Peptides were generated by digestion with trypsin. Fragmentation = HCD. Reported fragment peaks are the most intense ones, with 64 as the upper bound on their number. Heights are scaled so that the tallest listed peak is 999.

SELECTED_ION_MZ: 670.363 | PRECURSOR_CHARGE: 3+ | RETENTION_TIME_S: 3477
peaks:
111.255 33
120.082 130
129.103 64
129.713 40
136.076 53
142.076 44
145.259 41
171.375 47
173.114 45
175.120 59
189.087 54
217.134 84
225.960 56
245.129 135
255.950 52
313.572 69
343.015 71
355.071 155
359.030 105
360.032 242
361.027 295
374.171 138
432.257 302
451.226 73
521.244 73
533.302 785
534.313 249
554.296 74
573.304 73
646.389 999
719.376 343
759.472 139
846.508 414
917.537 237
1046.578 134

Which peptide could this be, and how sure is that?
  TSAQALFPFEASLLTSVAR [confident]

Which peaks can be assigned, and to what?
175.120 [y1 +R], 173.114 [y3 2+ +VA], 432.257 [y4 +S], 533.302 [y5 +T], 646.389 [y6 +L], 759.472 [y7 +L], 846.508 [y8 +S], 917.537 [y9 +A], 1046.578 [y10 +E], 189.087 [b2 +TS], 719.376 [b7], 554.296 [b6-H2O], 217.134 [int. FP-CO], 245.129 [int. FP], 374.171 [int. PFE], 120.082 [imm F]